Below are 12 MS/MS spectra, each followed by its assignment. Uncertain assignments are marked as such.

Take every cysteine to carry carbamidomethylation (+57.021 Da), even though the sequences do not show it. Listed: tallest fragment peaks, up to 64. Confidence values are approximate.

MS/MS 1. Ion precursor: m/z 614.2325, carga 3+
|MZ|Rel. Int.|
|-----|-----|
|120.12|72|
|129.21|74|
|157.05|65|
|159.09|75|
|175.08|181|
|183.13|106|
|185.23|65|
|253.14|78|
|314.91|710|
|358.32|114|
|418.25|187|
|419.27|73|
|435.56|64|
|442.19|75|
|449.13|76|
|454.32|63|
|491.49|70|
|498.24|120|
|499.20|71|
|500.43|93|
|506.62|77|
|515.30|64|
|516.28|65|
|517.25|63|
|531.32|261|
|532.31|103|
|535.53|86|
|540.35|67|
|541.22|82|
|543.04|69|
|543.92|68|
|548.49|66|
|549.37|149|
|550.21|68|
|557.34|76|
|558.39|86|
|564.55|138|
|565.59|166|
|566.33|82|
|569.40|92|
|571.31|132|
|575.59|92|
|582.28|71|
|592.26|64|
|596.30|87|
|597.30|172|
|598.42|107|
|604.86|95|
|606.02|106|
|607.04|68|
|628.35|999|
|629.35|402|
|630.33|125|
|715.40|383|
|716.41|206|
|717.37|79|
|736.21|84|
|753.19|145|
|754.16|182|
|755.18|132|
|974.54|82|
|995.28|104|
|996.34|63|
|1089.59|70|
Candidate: no reliable match

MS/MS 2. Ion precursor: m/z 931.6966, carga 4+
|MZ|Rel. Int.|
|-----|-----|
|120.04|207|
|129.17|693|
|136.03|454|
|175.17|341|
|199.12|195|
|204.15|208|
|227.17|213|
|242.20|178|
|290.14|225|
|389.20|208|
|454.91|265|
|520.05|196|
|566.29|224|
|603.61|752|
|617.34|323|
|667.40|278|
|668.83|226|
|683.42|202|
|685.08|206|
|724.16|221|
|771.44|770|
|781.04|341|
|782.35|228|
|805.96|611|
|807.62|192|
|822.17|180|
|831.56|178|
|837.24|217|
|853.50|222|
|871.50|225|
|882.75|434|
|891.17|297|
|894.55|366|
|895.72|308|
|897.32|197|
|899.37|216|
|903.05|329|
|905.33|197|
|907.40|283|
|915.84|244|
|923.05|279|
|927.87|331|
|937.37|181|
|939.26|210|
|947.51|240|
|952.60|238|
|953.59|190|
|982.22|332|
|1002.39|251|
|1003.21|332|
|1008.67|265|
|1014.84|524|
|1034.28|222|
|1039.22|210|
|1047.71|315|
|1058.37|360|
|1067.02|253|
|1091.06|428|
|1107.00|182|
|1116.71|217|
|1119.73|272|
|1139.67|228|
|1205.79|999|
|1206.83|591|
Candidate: GSYM(+15.99)EVEDNRS(+79.97)QVETDDLILKPGVVHVIDVDR
Confidence in the match: uncertain, 60%
Could also be: GS(+79.97)YM(+15.99)EVEDNRSQVETDDLILKPGVVHVIDVDR (outside chance, 25%); GSY(+79.97)M(+15.99)EVEDNRSQVETDDLILKPGVVHVIDVDR (outside chance, 5%)
Source protein: Aquaporin-4 (AQP4, P55087)
Identified fragments under the best match: 136.03 immonium Y | 175.17 y1 | 290.14 y2 | 389.20 y3 | 566.29 b5-H2O | 603.61 y11²⁺ | 617.34 y5 | 667.40 y12²⁺ | 668.83 y18³⁺ | 683.42 b6 | 724.16 y13²⁺ | 837.24 y15²⁺ or y22-H2O³⁺ | 853.50 y7 | 894.55 y16²⁺ | 899.37 a8 | 907.40 precursor-H3PO4⁴⁺ | 952.60 y8 | 1014.84 y26³⁺ | 1034.28 b18-H3PO4²⁺ | 1047.71 y27³⁺ | 1067.02 y19²⁺ | 1116.71 y20²⁺ | 1139.67 b19²⁺ or y29³⁺ | 1205.79 y11 | 1206.83 y11+i

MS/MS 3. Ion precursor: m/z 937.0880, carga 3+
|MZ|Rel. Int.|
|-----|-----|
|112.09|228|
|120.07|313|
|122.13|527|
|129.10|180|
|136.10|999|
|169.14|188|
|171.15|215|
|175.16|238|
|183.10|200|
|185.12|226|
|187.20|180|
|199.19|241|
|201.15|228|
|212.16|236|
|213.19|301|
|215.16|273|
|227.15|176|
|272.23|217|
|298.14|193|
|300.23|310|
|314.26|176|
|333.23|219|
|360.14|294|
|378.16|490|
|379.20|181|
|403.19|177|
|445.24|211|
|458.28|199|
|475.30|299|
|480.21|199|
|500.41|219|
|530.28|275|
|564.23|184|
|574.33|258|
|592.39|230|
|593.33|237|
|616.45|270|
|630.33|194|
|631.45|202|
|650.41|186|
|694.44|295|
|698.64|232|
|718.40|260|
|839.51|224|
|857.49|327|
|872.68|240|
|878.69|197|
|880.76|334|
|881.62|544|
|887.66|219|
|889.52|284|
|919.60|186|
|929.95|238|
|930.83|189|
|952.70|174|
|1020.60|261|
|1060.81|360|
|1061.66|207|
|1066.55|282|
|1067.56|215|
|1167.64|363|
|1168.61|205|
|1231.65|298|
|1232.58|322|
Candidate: VDYLTPDFPSLS(+79.97)YPNYYTLM(+15.99)TGR
Confidence in the match: favoured, 65%
Could also be: VDYLTPDFPS(+79.97)LSYPNYYTLM(+15.99)TGR (outside chance, 30%)
Source protein: Glycerophosphocholine cholinephosphodiesterase ENPP6 (ENPP6, Q6UWR7)
Identified fragments under the best match: 120.07 immonium F | 136.10 immonium Y | 175.16 y1 | 187.20 a2 | 215.16 b2 | 333.23 y3 | 360.14 b3-H2O | 378.16 b3 | 379.20 b3+i | 480.21 y4 | 574.33 b5-H2O | 592.39 b5 | 593.33 y5 | 694.44 y6 | 839.51 y7-H2O | 857.49 y7 | 881.62 y14²⁺ | 929.95 y15²⁺ | 1020.60 y8 or a9 | 1060.81 y17²⁺ or y18-H3PO4²⁺ | 1167.64 y20-H3PO4²⁺ | 1231.65 y10

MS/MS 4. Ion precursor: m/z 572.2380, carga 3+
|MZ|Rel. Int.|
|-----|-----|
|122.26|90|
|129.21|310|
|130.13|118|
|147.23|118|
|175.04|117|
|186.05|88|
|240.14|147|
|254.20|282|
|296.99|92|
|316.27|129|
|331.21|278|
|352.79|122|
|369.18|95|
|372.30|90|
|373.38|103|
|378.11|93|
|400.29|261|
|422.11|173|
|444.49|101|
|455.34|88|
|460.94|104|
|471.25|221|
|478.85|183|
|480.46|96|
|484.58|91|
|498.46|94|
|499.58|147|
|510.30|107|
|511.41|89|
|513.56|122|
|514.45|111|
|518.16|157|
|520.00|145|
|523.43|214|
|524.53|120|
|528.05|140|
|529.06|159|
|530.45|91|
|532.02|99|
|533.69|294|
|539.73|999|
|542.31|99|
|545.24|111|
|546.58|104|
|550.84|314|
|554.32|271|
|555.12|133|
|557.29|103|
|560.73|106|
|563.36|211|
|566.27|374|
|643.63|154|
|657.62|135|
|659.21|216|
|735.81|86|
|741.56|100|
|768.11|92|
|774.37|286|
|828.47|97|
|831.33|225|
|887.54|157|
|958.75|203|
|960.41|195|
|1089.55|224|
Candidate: RPM(+15.99)EEDGEEKS(+79.97)PSK
Confidence in the match: secure, 98%
Chemical formula: C65H108N19O31PS
Error: +0.3 ppm
Source protein: Interleukin enhancer-binding factor 3 (ILF3, Q12906)
Identified fragments: 129.21 a1 or y1-H2O | 147.23 y1 | 254.20 b2 | 331.21 y3 | 400.29 y4-H3PO4 | 471.25 y8²⁺ | 529.06 y9²⁺ | 539.73 precursor-H3PO4³⁺ | 545.24 b9²⁺ | 566.27 precursor-H2O³⁺ | 735.81 b13-H3PO4²⁺ | 741.56 b12²⁺ | 774.37 b6 | 831.33 b7 | 960.41 b8 | 1089.55 b9

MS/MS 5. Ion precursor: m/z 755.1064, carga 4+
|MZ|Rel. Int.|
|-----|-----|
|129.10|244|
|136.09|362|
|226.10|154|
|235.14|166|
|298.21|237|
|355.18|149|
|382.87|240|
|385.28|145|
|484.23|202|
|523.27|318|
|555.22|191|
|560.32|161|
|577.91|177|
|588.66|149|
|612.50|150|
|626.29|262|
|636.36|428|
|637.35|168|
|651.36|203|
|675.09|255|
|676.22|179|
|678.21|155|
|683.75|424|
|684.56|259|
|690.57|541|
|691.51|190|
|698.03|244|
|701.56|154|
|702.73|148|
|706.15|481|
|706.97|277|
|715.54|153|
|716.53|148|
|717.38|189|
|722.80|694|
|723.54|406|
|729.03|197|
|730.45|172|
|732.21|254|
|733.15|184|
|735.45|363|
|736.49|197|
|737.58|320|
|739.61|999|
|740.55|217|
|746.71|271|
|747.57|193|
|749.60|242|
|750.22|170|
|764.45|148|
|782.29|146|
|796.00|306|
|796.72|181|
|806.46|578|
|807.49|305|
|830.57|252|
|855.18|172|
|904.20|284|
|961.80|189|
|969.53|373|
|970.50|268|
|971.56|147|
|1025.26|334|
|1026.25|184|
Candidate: unknown

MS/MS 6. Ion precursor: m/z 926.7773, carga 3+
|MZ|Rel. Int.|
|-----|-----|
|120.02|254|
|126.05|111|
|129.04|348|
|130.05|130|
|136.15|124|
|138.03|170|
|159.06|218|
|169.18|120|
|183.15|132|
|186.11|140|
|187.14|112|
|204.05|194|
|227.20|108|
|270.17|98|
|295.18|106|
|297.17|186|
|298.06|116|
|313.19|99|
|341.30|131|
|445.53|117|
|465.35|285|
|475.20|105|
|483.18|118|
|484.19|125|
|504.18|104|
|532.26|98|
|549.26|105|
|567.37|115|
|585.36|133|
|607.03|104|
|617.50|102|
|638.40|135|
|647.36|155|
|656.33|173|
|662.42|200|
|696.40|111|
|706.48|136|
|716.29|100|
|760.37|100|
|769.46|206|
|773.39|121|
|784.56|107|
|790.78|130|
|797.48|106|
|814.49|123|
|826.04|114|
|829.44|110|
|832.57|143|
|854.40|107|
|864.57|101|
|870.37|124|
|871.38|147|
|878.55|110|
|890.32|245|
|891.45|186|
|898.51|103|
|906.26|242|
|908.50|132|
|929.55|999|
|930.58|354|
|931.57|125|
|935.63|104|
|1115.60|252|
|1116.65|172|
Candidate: no peptide assigned

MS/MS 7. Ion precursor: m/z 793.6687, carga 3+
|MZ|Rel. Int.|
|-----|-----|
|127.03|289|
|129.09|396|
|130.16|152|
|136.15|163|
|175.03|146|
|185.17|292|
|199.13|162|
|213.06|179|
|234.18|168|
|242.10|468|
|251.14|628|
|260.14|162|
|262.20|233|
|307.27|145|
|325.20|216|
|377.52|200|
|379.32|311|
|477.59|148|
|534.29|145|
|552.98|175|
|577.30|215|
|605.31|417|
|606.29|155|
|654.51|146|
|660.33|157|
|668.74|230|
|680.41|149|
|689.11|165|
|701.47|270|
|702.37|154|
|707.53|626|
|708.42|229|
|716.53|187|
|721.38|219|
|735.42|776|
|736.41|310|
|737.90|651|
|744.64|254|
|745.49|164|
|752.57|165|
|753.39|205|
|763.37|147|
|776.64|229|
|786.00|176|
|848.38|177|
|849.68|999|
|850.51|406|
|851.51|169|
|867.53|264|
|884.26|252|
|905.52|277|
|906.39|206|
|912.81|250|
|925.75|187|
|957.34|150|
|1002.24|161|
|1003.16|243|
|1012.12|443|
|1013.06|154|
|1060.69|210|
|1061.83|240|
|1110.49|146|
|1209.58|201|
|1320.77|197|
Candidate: GSDPGTS(+79.97)PPHLSTCGLGTGEESR
Confidence in the match: probable, 90%
Chemical formula: C92H148N29O41PS
Error: -0.1 ppm
Source protein: Serine/threonine-protein kinase WNK2 (WNK2, Q9Y3S1)
Identified fragments: 127.03 b2-H2O | 175.03 y1 | 242.10 b3-H2O | 260.14 b3 | 262.20 y2 | 577.30 y5 | 660.33 y6-H2O | 689.11 b14-H3PO4²⁺ | 707.53 y20³⁺ | 735.42 y7 | 736.41 y7+i | 737.90 b14²⁺ | 752.57 y14²⁺ | 848.38 y8 | 849.68 y16²⁺ | 884.26 y17-H3PO4²⁺ | 905.52 y9 | 906.39 y9+i | 1003.16 y19-H2O²⁺ | 1012.12 y19²⁺ | 1060.69 y20²⁺

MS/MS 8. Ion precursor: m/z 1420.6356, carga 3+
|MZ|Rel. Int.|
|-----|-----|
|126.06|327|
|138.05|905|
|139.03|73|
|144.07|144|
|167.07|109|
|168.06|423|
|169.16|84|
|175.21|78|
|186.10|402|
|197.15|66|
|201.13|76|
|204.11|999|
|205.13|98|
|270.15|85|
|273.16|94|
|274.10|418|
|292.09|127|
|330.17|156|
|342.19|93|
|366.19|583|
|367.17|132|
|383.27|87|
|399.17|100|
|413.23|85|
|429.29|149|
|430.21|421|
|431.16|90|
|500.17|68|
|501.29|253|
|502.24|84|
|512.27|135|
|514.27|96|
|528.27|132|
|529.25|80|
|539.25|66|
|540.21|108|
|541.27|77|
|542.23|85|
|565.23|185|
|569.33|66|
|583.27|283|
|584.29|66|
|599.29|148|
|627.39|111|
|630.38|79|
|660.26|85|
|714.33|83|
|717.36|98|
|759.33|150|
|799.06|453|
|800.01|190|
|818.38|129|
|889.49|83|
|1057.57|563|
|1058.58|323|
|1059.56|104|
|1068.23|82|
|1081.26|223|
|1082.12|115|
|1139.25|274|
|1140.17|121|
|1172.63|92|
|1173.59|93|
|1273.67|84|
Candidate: no confident match

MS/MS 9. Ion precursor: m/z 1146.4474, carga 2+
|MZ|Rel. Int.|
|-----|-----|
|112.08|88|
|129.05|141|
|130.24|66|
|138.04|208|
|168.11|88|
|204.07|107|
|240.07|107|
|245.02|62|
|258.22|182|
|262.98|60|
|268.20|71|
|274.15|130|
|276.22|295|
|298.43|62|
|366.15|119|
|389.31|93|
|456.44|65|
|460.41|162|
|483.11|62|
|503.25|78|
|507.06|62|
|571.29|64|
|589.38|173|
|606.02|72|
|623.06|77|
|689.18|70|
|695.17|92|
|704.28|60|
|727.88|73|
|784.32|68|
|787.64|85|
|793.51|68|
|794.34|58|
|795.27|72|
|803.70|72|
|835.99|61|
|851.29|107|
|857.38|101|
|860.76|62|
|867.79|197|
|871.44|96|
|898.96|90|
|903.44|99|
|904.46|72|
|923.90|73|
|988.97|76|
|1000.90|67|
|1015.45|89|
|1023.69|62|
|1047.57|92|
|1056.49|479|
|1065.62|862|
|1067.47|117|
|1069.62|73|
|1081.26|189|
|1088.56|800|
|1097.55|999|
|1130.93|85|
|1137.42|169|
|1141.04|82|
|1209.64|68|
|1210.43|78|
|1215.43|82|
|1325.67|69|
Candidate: ESVAS(+79.97)GDDRAEEDM(+15.99)DEAIEK
Confidence in the match: probable, 90%
Could also be: ES(+79.97)VASGDDRAEEDM(+15.99)DEAIEK (outside chance, 10%)
Chemical formula: C86H139N24O45PS
Error: +0.8 ppm
Source protein: Microtubule-associated protein 1B (MAP1B, P46821)
Identified fragments under the best match: 258.22 y2-H2O | 276.22 y2 | 389.31 y3 | 456.44 b5-H3PO4 | 460.41 y4 | 571.29 y5-H2O | 589.38 y5 | 704.28 y6 | 851.29 y7 | 867.79 b16-H3PO4²⁺ | 903.44 b17-H3PO4²⁺ | 988.97 y17²⁺ | 1097.55 precursor-H3PO4²⁺ | 1137.42 precursor-H2O²⁺

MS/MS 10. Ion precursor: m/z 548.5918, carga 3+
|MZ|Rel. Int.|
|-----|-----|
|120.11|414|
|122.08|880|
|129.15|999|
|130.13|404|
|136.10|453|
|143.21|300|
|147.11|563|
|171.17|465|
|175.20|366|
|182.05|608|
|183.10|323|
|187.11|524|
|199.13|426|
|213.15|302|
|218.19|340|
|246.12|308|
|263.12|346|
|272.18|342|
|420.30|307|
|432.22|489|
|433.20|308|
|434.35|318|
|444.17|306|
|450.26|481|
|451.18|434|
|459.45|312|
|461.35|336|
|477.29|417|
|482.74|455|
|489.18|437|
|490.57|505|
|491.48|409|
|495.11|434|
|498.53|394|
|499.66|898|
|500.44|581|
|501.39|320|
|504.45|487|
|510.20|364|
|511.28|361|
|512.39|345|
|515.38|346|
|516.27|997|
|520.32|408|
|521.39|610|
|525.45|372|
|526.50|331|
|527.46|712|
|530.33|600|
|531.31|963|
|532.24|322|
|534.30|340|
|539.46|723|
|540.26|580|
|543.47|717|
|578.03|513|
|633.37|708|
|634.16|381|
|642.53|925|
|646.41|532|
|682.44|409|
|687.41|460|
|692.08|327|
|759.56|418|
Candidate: DM(+15.99)ES(+79.97)PTKLDVTLAK
Confidence in the match: secure, 98%
Chemical formula: C66H115N16O28PS
Error: +0.6 ppm
Source protein: Microtubule-associated protein 4 (MAP4, P27816)
Identified fragments: 147.11 y1 | 218.19 y2 | 263.12 b2 | 432.22 y4 | 444.17 y8²⁺ | 495.11 y9²⁺ | 499.66 b8²⁺ | 516.27 precursor-H3PO4³⁺ | 531.31 y5 | 532.24 y5+i | 543.47 y10²⁺ | 646.41 y6 | 759.56 y7

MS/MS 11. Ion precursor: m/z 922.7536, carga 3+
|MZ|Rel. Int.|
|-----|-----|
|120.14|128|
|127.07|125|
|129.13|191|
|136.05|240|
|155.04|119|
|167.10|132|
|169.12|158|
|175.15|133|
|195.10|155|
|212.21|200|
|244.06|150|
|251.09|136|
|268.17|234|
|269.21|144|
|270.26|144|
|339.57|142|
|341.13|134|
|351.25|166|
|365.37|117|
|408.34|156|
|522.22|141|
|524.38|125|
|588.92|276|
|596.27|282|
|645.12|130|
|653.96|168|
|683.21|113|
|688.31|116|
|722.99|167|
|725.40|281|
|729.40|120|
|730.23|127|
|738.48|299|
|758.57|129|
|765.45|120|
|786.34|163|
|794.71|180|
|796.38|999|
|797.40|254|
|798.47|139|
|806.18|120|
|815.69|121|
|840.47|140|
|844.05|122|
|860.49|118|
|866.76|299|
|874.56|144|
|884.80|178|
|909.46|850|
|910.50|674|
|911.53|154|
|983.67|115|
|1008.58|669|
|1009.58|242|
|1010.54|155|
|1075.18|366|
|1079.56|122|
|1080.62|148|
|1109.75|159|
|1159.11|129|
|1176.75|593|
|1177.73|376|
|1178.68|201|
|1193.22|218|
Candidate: IGPPSS(+79.97)PSATDKEENPAVLAENCFR
Confidence in the match: uncertain, 40%
Could also be: IGPPSSPS(+79.97)ATDKEENPAVLAENCFR (outside chance, 30%); IGPPSSPSAT(+79.97)DKEENPAVLAENCFR (outside chance, 25%); IGPPS(+79.97)SPSATDKEENPAVLAENCFR (outside chance, 5%)
Source protein: Protein EFR3 homolog A (EFR3A, Q14156)
Identified fragments under the best match: 120.14 immonium F | 175.15 y1 | 268.17 b3 | 365.37 b4 | 588.92 y10²⁺ | 596.27 y4 | 688.31 a7 | 725.40 y5 | 796.38 y6 | 797.40 y6+i | 909.46 y7 | 1008.58 y8 | 1009.58 y8+i | 1079.56 y9 | 1176.75 y10 | 1177.73 y10+i

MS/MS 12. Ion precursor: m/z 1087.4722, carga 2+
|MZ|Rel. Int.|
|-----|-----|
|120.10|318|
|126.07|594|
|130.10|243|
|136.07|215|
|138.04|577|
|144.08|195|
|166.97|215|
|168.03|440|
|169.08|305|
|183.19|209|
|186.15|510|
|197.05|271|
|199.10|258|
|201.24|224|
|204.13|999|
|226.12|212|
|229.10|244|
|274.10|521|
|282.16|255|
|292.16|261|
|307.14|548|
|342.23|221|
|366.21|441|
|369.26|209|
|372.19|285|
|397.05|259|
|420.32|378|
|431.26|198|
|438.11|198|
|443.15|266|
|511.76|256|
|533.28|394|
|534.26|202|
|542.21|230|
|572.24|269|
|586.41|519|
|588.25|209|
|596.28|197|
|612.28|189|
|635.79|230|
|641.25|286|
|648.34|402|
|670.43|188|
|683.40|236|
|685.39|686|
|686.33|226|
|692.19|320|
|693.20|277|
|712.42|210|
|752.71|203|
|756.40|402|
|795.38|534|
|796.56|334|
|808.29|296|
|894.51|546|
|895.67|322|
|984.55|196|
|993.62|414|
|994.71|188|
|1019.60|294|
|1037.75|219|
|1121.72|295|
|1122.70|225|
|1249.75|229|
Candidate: ESS(+79.97)PDDDVQQVVFDLICK
Confidence in the match: favoured, 75%
Could also be: ES(+79.97)SPDDDVQQVVFDLICK (outside chance, 20%)
Source protein: Protein DOP1A (DOP1A, Q5JWR5)
Identified fragments under the best match: 120.10 immonium F | 130.10 y1-NH3 | 199.10 b2-H2O | 307.14 y2 | 420.32 y3 | 533.28 y4 | 596.28 b5 | 648.34 y5 | 795.38 y6 | 796.56 y6+i | 808.29 b7-H2O | 894.51 y7 | 895.67 y7+i | 993.62 y8 | 994.71 y8+i | 1121.72 y9 | 1122.70 y9+i | 1249.75 y10

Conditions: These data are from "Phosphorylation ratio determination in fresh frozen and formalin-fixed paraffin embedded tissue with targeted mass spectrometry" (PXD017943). Origin (species): Homo sapiens. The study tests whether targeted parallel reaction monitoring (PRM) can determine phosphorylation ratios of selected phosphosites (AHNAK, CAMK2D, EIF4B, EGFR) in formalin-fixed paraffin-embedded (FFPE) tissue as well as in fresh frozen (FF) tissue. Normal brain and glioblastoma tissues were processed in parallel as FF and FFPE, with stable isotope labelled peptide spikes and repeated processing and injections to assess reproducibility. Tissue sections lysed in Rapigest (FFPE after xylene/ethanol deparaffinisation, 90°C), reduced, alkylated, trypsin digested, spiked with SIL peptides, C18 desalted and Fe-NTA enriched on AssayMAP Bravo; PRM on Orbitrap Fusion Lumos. Analysis was carried out on Orbitrap Fusion Lumos. Fragment m/z values are accurate only to about 0.5.